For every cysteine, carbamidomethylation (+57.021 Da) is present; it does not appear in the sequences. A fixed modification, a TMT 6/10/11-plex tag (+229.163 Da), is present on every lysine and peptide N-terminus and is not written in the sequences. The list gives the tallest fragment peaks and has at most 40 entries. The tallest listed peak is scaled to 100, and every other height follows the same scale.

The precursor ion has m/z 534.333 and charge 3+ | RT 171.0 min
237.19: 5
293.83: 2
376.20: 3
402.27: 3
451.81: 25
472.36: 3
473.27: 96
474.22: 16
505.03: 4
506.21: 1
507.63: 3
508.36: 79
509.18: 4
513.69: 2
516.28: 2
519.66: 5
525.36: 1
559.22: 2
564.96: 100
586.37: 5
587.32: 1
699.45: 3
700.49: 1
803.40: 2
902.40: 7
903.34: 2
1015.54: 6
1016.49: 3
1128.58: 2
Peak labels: y1 = 376.20, y2 = 473.27, y2(2+) = 237.19, y3 = 586.37, y4 = 699.45, b3 = 559.22, b5 = 803.40, b5(2+) = 402.27, b6 = 902.40, b6(2+) = 451.81, b7 = 1015.54, b7(2+) = 508.36, b8 = 1128.58, b8(2+) = 564.96, y2 M+1 = 474.22, y3 M+1 = 587.32, y4 M+1 = 700.49, b6 M+1 = 903.34, b7 M+1 = 1016.49
ID: NSQPFVLLPK - 98%
Chemical formula: C70[13C]8H127N15[15N]2O18; Calculated monoisotopic mass: 1599.9754 Da; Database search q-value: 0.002; Organism: Mus musculus; Measured neutral mass: 1599.977 Da

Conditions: The sample analysed here came from Mus musculus. The protein sample was treated with trypsin for digestion. Acquired on Orbitrap Fusion Lumos with CID. The fragment scans are low resolution (about ±0.5 m/z).